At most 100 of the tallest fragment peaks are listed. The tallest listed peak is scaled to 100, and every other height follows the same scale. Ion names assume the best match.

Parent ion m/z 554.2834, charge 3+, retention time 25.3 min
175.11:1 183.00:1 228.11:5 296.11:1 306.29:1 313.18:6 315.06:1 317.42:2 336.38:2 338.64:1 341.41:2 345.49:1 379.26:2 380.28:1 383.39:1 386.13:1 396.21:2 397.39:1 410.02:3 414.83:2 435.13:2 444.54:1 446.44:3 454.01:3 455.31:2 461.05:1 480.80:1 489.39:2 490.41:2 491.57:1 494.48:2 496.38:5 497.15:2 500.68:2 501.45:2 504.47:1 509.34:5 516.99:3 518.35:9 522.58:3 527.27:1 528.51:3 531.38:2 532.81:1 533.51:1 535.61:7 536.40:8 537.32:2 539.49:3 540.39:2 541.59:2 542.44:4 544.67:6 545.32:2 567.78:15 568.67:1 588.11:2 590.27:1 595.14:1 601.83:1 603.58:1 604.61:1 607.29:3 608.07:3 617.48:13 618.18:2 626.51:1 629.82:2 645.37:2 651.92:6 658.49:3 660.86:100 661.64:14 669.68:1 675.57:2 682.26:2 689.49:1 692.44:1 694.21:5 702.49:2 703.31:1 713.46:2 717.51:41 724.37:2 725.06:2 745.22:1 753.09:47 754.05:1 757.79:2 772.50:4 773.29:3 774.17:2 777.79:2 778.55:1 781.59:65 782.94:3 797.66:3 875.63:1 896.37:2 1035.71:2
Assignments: 518.35 y9²⁺ | 567.78 y10²⁺ | 617.48 y11²⁺ | 660.86 y12²⁺ | 717.51 y13²⁺ | 753.09 y14²⁺ | 781.59 y15²⁺
Putative peptide: VGALSVVC(cam)ADKDEAAR (prob. 0.99)
PTMs: carbamidomethylation on C8 | Bonds covered: 7 of 15 | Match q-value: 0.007

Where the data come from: The study examines how salt (NaCl) concentration in the growth medium affects squalene metabolism in the thraustochytrid Thraustochytrium sp. ATCC 26185. Cells grown at 0 and 5 g/L NaCl were harvested at the point of highest specific squalene productivity and compared by fractionated proteomics. Sample conditions: organism: Thraustochytrium sp; strain: ATCC 26185; material: cells; treatment: NaCl 0 g/L. Digestion was done with trypsin. The experiment used CID for fragmentation. Fragment masses are of low resolution, good to about 0.5 m/z.